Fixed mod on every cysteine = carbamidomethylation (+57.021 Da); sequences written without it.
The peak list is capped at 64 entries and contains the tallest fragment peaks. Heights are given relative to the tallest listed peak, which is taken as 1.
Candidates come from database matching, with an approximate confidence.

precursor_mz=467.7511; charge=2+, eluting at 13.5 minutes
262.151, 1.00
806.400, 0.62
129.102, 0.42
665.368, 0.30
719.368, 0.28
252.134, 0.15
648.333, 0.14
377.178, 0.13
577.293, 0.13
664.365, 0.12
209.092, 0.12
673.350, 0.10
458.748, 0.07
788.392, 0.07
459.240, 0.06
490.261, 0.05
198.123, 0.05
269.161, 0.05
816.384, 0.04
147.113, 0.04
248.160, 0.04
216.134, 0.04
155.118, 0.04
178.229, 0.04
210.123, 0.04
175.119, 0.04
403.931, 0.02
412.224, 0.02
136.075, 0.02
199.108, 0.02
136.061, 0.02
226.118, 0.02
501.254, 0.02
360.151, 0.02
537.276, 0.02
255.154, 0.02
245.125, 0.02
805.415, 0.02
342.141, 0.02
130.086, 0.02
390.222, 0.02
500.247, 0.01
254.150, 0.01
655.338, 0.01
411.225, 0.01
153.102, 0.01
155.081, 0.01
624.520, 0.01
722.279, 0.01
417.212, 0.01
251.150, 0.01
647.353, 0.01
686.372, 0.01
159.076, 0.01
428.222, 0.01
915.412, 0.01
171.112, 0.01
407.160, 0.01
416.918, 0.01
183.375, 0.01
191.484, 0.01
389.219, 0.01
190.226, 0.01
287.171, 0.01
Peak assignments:
mz,ion
175.119,y1
198.123,b2-H2O
199.108,b2-NH3
216.134,b2
269.161,b3-H2O
287.171,b3
458.748,parent-H2O²⁺
459.240,parent-NH3²⁺
490.261,y4
648.333,y6
719.368,y7
788.392,y8-H2O
806.400,y8
Best match: KSATGSEVR, 0.99
Mods: none | Precursor mass error: -0.3 ppm | Explained intensity: 32% | Observed mass: 933.488 Da | Order not shown by the fragments: T4-G5, S6-V8

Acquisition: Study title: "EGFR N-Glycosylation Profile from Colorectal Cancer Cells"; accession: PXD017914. The origin of the sample is Homo sapiens. Recorded for this sample: material: EGFR immunoprecipitate from colorectal cancer cells (in-gel digest); extract: EGFR immunoprecipitation, ~170 kDa gel band. Digestion enzyme: trypsin. These are HCD spectra acquired on Orbitrap Fusion.